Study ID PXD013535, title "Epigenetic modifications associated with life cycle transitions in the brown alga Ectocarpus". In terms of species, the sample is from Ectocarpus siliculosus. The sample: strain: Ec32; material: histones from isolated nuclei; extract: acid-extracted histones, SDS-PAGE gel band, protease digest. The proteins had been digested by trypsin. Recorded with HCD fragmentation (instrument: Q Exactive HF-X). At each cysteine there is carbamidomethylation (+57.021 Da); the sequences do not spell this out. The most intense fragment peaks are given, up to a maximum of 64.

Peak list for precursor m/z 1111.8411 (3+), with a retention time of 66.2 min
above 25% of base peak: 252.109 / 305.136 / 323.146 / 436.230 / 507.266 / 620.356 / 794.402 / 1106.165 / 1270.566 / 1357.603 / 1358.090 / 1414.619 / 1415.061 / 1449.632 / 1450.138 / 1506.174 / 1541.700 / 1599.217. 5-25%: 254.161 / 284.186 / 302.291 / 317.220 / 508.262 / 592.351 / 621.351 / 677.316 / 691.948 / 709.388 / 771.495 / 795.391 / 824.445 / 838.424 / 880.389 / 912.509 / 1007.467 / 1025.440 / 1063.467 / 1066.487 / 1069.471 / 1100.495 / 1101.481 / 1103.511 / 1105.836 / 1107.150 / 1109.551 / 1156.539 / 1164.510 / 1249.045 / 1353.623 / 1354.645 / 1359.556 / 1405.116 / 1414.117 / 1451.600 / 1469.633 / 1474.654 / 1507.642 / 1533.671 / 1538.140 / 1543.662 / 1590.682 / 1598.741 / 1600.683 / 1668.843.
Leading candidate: HNALALCPDEWTEK(+14.02)WDEDRDEGTYAGIK [0.90]
Modifications: methylation on K14
Formula: C145H213N39O50S
Calculated mass: 3332.5044 Da
Explained intensity: 48%
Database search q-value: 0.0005
Precursor neutral mass: 3332.501 Da
Peak annotations:
252.11	b2
1450.14	y24^2 iso1
323.15	b3
436.23	b4
1541.70	y26^2
620.36	b6
1357.60	y22^2
507.27	b5
1449.63	y24^2
1106.17	p-17^3
305.14	b3-18
1506.17	y25^2
1109.55	y10
1414.12	y23^2
1353.62	y12
1405.12	y23-18^2
1598.74	y27^2
677.32	y12^2
709.39	y7
838.42	y8
1451.60	y13-17
1103.51	b10-18
317.22	y3
592.35	a6
1105.84	p-18^3